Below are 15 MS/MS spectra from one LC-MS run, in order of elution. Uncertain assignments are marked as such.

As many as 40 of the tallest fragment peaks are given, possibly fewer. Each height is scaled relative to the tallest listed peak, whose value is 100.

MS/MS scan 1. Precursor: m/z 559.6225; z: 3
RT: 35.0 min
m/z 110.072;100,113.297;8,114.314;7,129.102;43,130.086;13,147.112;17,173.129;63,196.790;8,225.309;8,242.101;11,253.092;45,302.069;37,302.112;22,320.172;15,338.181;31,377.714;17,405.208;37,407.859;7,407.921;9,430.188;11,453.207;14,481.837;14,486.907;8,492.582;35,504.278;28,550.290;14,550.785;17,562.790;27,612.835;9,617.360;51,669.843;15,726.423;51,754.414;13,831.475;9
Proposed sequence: SIHDVAGNQHLVGNSK at M+1 99%
Explained intensity: 69%
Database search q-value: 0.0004
From protein: Aminoglycoside phosphotransferase domain-containing protein (BSQ49_06875, A0A3S6QPF9)
Residues: 16-31
Taxon: Liquorilactobacillus hordei
Order taken from the database: S1-I2, A6-Q9, G13-S15
Ion assignments:
  147.112 y1
  405.208 y4
  504.278 y5
  617.360 y6
  754.414 y7
  377.714 y7^2
  562.790 y11^2
  669.843 y13^2
  492.582 y14^3
  338.181 b3
  453.207 b4
  129.102 y1-H2O
  130.086 y1-NH3
  320.172 b3-H2O
  173.129 a2
  253.092 HD internal
  110.072 immonium H

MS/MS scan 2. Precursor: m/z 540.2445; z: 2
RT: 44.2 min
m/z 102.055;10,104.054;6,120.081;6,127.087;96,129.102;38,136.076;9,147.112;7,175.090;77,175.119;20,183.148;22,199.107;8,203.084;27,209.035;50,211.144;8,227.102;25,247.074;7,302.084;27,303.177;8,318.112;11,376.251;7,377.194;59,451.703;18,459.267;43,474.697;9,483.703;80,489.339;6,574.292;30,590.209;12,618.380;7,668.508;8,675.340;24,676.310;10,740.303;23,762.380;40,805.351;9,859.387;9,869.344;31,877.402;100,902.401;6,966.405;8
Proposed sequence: AMDSTDGVQR 99%
Explained intensity: 39%
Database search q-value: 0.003
From protein: ATP synthase subunit beta (atpD, A0A3S6QPJ3)
Residues: 58-67
Taxon: Liquorilactobacillus hordei
Order taken from the database: A1-M2, G7-V8
Ion assignments:
  175.119 y1
  303.177 y2
  459.267 y4
  574.292 y5
  675.340 y6
  762.380 y7
  877.402 y8
  203.084 b2
  318.112 b3
  859.387 y8-H2O
  175.090 a2
  104.054 immonium M

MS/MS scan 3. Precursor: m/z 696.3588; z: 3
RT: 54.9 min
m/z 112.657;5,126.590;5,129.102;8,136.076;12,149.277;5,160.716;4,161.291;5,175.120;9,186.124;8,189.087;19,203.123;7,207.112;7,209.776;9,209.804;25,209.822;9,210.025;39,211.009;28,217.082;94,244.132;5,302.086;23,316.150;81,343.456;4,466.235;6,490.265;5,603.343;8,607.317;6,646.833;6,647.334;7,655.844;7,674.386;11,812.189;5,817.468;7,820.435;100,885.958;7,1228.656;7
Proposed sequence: SEVMPADKAQNIQALQASGK at M+1 90%
Explained intensity: 59%
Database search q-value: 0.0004
From protein: Copper-exporting P-type ATPase (BSQ49_02145, A0A3S6QMI9)
Residues: 609-628
Taxon: Liquorilactobacillus hordei
Order taken from the database: S1-E2, P5-K8, A9-Q13, Q16-K20
Ion assignments:
  490.265 y5
  603.343 y6
  674.386 y7
  1228.656 y12
  820.435 y16^2
  885.958 y17^2
  217.082 b2
  316.150 b3
  129.102 y1-H2O
  186.124 y2-H2O
  189.087 a2

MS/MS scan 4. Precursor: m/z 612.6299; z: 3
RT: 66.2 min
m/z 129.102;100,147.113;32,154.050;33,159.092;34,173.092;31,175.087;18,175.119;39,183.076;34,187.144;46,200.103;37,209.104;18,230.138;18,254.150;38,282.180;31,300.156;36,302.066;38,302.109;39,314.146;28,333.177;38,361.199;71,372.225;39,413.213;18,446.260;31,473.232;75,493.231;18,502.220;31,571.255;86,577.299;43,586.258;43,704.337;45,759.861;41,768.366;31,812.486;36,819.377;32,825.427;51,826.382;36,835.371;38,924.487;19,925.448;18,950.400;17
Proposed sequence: EAVQTIKDDEEMLGEK at M+1 99%
Explained intensity: 31%
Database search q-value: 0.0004
From protein: Peptide chain release factor 1 (prfA, A0A3S6QPN0)
Residues: 56-71
Taxon: Liquorilactobacillus hordei
Order taken from the database: E1-V3, T5-E11, G14-E15
Ion assignments:
  147.113 y1
  333.177 y3
  446.260 y4
  577.299 y5
  704.337 y12^2
  768.366 y13^2
  300.156 b3
  129.102 y1-H2O
  759.861 y13-NH3^2
  183.076 b2-H2O
  173.092 a2

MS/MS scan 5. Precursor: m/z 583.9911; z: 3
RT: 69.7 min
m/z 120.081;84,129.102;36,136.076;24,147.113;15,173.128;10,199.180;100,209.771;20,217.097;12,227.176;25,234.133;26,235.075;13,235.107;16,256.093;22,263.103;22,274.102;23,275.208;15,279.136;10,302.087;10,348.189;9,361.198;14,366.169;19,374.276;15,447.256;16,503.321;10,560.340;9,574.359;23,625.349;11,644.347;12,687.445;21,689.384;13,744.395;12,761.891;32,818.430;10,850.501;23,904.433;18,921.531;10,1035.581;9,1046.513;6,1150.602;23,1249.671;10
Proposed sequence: IIGSEVDNAYLAEVKK at M+1 90%
Explained intensity: 60%
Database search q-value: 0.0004
From protein: Phosphoglucomutase (BSQ49_03095, A0A3Q8C8Z5)
Residues: 202-217
Taxon: Liquorilactobacillus hordei
Order taken from the database: G3-E5
Ion assignments:
  147.113 y1
  275.208 y2
  374.276 y3
  503.321 y4
  574.359 y5
  687.445 y6
  850.501 y7
  921.531 y8
  1035.581 y9
  1150.602 y10
  1249.671 y11
  625.349 y11^2
  761.891 y14^2
  818.430 y15^2
  227.176 b2
  129.102 y1-H2O
  199.180 a2
  235.107 AY internal
  256.093 GSE-H2O internal
  274.102 GSE internal
  348.189 AYL internal
  136.076 immonium Y

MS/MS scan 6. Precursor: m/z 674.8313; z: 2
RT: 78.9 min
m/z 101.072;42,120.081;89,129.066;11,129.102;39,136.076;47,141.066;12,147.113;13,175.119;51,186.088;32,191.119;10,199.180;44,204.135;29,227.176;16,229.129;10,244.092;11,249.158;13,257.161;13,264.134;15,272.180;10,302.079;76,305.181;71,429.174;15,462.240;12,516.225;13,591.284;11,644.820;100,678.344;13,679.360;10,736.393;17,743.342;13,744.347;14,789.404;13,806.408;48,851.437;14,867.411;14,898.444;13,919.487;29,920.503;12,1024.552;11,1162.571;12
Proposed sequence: ANNELQEMITGK at M+1 99%
Explained intensity: 33%
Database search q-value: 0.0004
From protein: histidine kinase (BSQ49_09400, A0A3S6QQQ2)
Residues: 217-228
Taxon: Liquorilactobacillus hordei
Order taken from the database: A1-N2, N3-E4, E7-I9
Ion assignments:
  147.113 y1
  204.135 y2
  305.181 y3
  678.344 y6
  806.408 y7
  919.487 y8
  1162.571 y10
  186.088 b2
  429.174 b4
  129.102 y1-H2O
  101.072 immonium Q

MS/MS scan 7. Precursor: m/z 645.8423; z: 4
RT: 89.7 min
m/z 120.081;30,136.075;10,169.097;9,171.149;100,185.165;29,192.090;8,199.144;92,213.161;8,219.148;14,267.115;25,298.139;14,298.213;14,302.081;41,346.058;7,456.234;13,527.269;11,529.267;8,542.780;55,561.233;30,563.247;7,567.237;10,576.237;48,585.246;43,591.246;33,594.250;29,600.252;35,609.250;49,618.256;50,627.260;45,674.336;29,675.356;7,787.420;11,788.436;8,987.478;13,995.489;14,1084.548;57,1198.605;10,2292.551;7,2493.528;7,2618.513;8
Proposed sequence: VVVLDDGKIVQDDVPAEIFAHGSR at M+1 90%
Explained intensity: 41%
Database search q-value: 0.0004
From protein: Energy-coupling factor transporter ATPase (BSQ49_01685, A0A3Q8CAU4)
Residues: 209-232
Taxon: Liquorilactobacillus hordei
Order taken from the database: L4-V14, P15-E17, H21-R24
Ion assignments:
  456.234 y4
  527.269 y5
  674.336 y6
  787.420 y7
  1084.548 y10
  542.780 y10^2
  199.144 b2
  298.213 b3
  171.149 a2
  298.139 PAE internal
  120.081 immonium F

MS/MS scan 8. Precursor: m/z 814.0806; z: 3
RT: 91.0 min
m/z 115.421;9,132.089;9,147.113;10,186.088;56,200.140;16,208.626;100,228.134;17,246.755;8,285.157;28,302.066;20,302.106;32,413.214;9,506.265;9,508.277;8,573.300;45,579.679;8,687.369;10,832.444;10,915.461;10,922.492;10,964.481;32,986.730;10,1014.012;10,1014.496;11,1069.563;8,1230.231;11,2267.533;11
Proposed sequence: ANVQVVM[Oxidation]EELGGGGHLSNAATQLK at M+1 90%
Explained intensity: 33%
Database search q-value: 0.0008
From protein: Cyclic-di-AMP phosphodiesterase (BSQ49_00060, A0A3Q8CJC5)
Residues: 625-648
Taxon: Liquorilactobacillus hordei
Order taken from the database: A1-N2, V6-L16, S17-L23
Ion assignments:
  147.113 y1
  832.444 y8
  964.481 y19^2
  1014.012 y20^2
  186.088 b2
  285.157 b3
  413.214 b4
  228.134 LGG internal

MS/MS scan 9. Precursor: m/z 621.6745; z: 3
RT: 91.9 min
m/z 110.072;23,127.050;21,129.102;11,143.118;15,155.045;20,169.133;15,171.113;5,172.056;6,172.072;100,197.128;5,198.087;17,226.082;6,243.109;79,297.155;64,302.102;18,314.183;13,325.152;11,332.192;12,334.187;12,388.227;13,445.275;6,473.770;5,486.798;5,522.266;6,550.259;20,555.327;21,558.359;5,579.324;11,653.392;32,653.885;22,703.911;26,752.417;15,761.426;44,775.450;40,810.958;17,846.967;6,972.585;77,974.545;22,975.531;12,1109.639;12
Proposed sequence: GNAVDTPVHPFVAILGGAK 99%
Explained intensity: 68%
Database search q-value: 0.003
From protein: Phosphoglycerate kinase (pgk, A0A3Q8C902)
Residues: 185-203
Taxon: Liquorilactobacillus hordei
Order taken from the database: G1-N2, P7-V8, P10-A13, G16-K19
Ion assignments:
  332.192 y4
  445.275 y5
  558.359 y6
  972.585 y10
  486.798 y10^2
  1109.639 y11
  555.327 y11^2
  653.392 y13^2
  703.911 y14^2
  761.426 y15^2
  810.958 y16^2
  172.072 b2
  243.109 b3
  129.102 y1-H2O
  314.183 y4-H2O
  752.417 y15-H2O^2
  155.045 b2-NH3
  226.082 b3-NH3
  325.152 b4-NH3
  143.118 AV-CO internal
  169.133 PV-CO internal
  171.113 AV internal
  197.128 PV internal
  334.187 PVH internal
  110.072 immonium H

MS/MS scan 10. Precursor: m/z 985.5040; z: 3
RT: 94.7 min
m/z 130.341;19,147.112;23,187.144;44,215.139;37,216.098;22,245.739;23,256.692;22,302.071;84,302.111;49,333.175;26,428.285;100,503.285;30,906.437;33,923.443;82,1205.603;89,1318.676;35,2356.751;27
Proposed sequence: IATAHPEWIEGIVSQNGNIYQEGLGEK at M+1 70%; IATAHPEWIEGIVSQN[Deamidated]GNIYQEGLGEK 15%
Either deamidation, or the instrument picked a heavier isotope.
From protein: Hydrolase (BSQ49_11555, A0A3S6QS78)
Residues: 109-135
Taxon: Liquorilactobacillus hordei
Ion assignments, taking the likeliest candidate:
  147.112 y1
  333.175 y3
  503.285 y5
  923.443 y8
  906.437 b8
  1205.603 b11
  1318.676 b12
  216.098 SQ internal

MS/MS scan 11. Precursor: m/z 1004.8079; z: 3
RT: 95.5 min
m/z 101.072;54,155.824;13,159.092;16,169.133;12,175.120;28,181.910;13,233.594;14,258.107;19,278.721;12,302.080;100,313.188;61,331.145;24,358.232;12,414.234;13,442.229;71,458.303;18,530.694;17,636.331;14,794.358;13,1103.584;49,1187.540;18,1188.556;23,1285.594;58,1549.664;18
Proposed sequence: IAQEPVSLETPIGEEDDSHLGDFIEDR at M+1 60%
Ion assignments:
  175.120 y1
  794.358 y6
  1188.556 y10
  1187.540 y21^2
  1285.594 y23^2
  313.188 b3
  442.229 b4
  414.234 a4
  101.072 immonium Q

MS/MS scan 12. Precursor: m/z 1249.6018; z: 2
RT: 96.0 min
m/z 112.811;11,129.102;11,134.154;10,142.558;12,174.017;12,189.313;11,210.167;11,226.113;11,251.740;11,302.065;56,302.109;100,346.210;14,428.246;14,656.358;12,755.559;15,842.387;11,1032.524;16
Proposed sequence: IADKVEAYADDMAALSDEELQAK at M+2 60%
Ion assignments:
  346.210 y3
  1032.524 y9
  428.246 b4
  656.358 b6
  129.102 y1-H2O

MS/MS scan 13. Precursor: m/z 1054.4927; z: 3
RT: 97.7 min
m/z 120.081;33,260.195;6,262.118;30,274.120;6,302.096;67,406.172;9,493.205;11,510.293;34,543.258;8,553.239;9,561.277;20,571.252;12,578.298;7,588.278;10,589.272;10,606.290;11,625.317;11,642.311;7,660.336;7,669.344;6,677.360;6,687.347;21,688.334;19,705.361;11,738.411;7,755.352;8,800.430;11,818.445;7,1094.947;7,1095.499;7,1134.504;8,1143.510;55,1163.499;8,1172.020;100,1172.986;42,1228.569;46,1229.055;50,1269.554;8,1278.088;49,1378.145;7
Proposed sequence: GSFNSIVIGPGSNTSHQSNEYMDIDSYLK at M+1 90%
Explained intensity: 69%
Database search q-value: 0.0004
From protein: Probable succinyl-diaminopimelate desuccinylase (BSQ49_10660, A0A3Q8CMN4)
Residues: 339-367
Taxon: Liquorilactobacillus hordei
Order taken from the database: G1-N4, P10-D23, S26-Y27, L28-K29
Ion assignments:
  260.195 y2
  510.293 y4
  625.317 y5
  738.411 y6
  1143.510 y20^2
  1172.020 y21^2
  1228.569 y22^2
  1278.088 y23^2
  1378.145 y25^2
  406.172 b4
  493.205 b5
  606.290 b6
  705.361 b7
  818.445 b8
  1134.504 y20-H2O^2
  1163.499 y21-NH3^2
  1269.554 y23-NH3^2
  274.120 b3-H2O
  588.278 b6-H2O
  589.272 b6-NH3
  687.347 b7-H2O
  688.334 b7-NH3
  800.430 b8-H2O
  578.298 a6
  677.360 a7
  262.118 FN internal
  120.081 immonium F

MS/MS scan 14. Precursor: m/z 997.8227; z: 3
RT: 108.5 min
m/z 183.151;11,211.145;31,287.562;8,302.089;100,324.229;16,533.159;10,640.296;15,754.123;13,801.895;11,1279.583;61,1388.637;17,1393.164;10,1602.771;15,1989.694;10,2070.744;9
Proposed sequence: KMDAGEMLAQAELPILPNDDNETIFSK at M+1 60%
Ion assignments:
  1279.583 y11
  640.296 y11^2
  1602.771 y14
  801.895 y14^2
  1388.637 b13

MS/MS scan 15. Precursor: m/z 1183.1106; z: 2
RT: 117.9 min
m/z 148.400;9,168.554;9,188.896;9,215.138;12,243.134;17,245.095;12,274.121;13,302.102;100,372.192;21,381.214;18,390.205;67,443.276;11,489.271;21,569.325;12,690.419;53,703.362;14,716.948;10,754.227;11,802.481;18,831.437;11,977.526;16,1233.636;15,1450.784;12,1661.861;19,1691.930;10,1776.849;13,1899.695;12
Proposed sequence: EIFVVDPM[Oxidation]LATGGSAIMAVDALK at M+1 55%
Ion assignments:
  1233.636 y13
  1661.861 y17
  831.437 y17^2
  243.134 b2
  390.205 b3
  489.271 b4
  703.362 b6
  372.192 b3-H2O
  215.138 a2

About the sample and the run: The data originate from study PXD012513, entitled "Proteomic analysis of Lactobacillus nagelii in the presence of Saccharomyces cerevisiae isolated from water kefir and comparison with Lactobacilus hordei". Label-free proteomics of water kefir lactic acid bacteria (Lactobacillus nagelii and Lactobacillus hordei) grown alone or in co-culture with Saccharomyces cerevisiae, to predict metabolic exchange between bacteria and yeast. Cultures were grown in water kefir medium for 10 h in triplicate; this dataset holds a single-culture L. hordei run. Sample conditions: organism: Liquorilactobacillus hordei; strain: TMW 1.1822; material: whole culture cells; treatment: none (single culture); time: 10 hour; medium: water kefir medium. enzyme=trypsin. The spectra come from Q Exactive HF, and fragmentation was by HCD.